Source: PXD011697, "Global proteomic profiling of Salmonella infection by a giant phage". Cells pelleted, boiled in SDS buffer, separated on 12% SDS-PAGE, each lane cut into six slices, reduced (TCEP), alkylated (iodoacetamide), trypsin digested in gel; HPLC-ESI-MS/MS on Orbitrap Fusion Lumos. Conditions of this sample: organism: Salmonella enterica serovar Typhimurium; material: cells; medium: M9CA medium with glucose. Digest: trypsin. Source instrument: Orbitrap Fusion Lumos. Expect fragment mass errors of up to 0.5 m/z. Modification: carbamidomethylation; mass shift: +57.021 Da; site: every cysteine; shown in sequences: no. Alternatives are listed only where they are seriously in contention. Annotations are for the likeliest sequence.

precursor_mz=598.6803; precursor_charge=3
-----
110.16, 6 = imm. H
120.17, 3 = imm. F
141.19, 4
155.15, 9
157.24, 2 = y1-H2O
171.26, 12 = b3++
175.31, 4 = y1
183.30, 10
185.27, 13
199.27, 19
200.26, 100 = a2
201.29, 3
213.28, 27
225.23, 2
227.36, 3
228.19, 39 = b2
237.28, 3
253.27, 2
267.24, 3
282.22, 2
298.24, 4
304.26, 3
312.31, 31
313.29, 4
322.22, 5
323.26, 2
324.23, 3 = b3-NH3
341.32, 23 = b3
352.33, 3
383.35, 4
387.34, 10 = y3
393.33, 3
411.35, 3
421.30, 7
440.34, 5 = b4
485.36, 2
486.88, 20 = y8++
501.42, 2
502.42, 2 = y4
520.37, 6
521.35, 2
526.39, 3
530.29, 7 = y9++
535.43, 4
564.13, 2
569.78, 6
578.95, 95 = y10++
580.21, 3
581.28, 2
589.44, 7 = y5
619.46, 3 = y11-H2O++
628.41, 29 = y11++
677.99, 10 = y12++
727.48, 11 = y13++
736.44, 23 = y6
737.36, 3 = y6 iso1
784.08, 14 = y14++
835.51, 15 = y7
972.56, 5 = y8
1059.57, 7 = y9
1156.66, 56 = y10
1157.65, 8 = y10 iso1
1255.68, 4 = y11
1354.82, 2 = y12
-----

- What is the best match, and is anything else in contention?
  NILVVVPSHVFSDVLR
Conf.: very strong, 99%
Could also be: none in contention

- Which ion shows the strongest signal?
  The annotation at m/z 200.26 is a2, which stands for the first 2 residues (NI), charge 1+, minus CO.

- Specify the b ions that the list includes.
  b2, b3 and b4.

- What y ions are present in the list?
  y1, y3, y4, y5, y6, y7, y8, y9, y10, y11, y12, y13 and y14.